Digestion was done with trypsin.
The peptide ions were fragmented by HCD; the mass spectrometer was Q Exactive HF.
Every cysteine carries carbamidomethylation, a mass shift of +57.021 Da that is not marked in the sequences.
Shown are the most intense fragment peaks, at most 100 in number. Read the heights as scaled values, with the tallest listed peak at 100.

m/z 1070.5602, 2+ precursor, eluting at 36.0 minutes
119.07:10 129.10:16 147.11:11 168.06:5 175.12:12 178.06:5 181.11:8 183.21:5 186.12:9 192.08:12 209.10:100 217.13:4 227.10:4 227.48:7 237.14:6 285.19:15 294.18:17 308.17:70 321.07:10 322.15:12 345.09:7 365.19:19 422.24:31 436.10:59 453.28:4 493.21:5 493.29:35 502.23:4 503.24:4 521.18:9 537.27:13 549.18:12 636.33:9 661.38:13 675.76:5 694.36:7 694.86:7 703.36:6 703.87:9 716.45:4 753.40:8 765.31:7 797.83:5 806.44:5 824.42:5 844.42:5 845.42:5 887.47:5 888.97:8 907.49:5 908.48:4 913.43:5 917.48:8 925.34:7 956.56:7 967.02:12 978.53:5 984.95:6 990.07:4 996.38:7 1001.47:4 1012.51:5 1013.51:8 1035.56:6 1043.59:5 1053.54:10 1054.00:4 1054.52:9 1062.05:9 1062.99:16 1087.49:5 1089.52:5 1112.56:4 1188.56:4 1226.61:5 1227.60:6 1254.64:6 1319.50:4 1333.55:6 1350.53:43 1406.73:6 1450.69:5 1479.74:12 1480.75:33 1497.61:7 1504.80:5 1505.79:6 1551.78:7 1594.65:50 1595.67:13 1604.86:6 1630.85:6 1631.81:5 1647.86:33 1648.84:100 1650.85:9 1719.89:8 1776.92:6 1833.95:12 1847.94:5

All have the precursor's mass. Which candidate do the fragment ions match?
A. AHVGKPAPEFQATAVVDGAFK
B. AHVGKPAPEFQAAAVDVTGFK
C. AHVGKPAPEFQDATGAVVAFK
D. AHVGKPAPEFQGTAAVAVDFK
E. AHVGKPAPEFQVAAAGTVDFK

The answer is A, AHVGKPAPEFQATAVVDGAFK. The b and y ions that match come to 19 for A, 13 for B, 12 for C, 12 for D and 12 for E.

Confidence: confident, 99%
Peak labels:
147.11  y1
294.18  y2
422.24  y4
537.27  y5
636.33  y6
806.44  y8
907.49  y9
978.53  y10
1479.74  y14
1647.86  y16
824.42  y16(2+)
209.10  b2
308.17  b3
365.19  b4
493.29  b5
661.38  b7
887.47  b9
703.36  b14(2+)
1504.80  b15
129.10  y1-18
908.48  y18-17(2+)
694.36  b14-18(2+)
694.86  b14-17(2+)
181.11  a2
1062.05  p-17(2+)
285.19  internal VGK
502.23  internal PEFQ
703.87  b14(2+)+i